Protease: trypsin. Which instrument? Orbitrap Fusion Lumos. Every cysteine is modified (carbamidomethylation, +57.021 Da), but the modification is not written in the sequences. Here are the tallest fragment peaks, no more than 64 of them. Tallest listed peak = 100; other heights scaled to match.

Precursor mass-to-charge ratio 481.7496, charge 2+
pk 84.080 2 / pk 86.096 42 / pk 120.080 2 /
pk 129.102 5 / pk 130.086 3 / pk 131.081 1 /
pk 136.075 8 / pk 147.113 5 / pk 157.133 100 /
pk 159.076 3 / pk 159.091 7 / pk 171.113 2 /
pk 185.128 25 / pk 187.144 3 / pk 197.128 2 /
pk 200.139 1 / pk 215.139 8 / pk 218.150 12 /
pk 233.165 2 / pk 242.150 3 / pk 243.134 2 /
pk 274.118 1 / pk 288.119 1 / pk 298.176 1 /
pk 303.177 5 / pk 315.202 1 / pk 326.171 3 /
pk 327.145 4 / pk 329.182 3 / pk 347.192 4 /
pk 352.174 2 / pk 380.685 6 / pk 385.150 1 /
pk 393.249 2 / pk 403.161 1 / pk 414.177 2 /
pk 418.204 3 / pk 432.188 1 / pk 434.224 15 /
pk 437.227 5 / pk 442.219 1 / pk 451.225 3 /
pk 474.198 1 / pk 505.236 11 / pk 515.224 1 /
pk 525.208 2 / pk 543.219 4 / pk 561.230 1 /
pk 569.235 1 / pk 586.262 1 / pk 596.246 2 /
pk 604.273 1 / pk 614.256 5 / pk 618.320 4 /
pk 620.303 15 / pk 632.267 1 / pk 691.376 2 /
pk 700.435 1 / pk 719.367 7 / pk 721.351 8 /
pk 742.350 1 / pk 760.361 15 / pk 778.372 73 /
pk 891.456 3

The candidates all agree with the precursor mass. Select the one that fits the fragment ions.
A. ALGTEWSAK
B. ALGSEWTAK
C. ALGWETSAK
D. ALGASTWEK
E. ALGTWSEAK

Option: E; peptide: ALGTWSEAK. Matched ions (b and y): 8 for A, 8 for B, 7 for C, 6 for D and 10 for E.

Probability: 99%
Annotated peaks:
m/z 84.08: immonium K-NH3
m/z 86.10: immonium L/I
m/z 129.10: y1-H2O
m/z 130.09: y1-NH3
m/z 131.08: int GT-CO
m/z 147.11: y1
m/z 157.13: a2
m/z 159.08: int GT
m/z 159.09: immonium W
m/z 171.11: int LG
m/z 185.13: b2
m/z 200.14: y2-H2O
m/z 218.15: y2
m/z 242.15: b3
m/z 274.12: int WS
m/z 288.12: int SEA
m/z 329.18: y3-H2O
m/z 347.19: y3
m/z 352.17: y6-H2O 2+
m/z 380.69: y7-H2O 2+
m/z 385.15: int WSE-H2O
m/z 403.16: int WSE
m/z 432.19: int GTWS
m/z 434.22: y4
m/z 437.23: y8-H2O 2+
m/z 474.20: int WSEA
m/z 620.30: y5
m/z 721.35: y6
m/z 760.36: y7-H2O
m/z 778.37: y7
m/z 891.46: y8